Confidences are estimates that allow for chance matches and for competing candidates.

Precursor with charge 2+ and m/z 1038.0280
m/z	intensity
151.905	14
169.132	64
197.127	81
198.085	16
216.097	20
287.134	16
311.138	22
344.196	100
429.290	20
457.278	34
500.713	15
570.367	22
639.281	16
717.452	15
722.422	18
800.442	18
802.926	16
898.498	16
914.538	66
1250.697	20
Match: unidentified
Measured neutral mass: 2074.041 Da

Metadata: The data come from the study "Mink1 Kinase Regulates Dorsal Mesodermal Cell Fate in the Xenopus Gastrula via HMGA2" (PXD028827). Material from Xenopus tropicalis was analysed. The sample: material: whole embryo lysate, soluble fraction; genotype: mink1 crispant; treatment: Cas9 with mink1 sgRNA injection; time: stage 10. Acquired on LTQ Orbitrap Elite.